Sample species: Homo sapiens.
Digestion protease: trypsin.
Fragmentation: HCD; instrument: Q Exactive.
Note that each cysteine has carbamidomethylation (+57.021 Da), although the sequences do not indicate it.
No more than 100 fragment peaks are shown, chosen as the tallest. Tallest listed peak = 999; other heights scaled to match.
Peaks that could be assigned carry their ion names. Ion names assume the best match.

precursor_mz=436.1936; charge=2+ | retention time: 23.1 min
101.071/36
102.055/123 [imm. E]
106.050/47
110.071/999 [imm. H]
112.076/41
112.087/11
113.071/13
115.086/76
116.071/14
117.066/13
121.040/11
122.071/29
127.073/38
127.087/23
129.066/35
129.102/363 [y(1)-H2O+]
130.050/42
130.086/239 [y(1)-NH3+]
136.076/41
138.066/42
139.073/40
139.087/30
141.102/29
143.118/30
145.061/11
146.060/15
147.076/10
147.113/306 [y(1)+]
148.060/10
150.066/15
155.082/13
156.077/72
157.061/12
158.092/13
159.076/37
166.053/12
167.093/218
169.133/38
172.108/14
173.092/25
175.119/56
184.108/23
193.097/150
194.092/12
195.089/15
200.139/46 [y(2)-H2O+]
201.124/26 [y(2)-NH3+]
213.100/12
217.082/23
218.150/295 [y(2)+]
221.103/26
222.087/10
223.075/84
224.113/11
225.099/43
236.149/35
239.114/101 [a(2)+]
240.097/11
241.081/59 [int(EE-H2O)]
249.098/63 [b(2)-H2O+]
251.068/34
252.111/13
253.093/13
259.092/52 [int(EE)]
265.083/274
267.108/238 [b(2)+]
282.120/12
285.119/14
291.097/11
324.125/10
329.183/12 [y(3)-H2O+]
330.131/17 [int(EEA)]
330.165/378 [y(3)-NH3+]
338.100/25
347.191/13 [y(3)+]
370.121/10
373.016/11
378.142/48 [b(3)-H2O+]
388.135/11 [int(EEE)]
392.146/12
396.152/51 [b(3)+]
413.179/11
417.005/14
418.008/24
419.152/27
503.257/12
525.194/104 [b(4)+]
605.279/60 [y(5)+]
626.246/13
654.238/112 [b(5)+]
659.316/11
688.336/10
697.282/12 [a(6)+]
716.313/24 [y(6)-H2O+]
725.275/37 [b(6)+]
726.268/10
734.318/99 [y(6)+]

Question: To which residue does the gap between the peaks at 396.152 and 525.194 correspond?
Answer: For a gap of 129.042, the match is glutamate (E), with residue mass 129.043.

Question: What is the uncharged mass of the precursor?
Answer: The m/z less the proton mass (1.00728), all multiplied by 2, is 870.373 Da.

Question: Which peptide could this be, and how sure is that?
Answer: HEEEEAK (confidence 99%)

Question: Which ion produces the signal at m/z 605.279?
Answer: The peak at m/z 605.279 is the ion y(5)+, which here means the last 5 residues (EEEAK), charge 1+.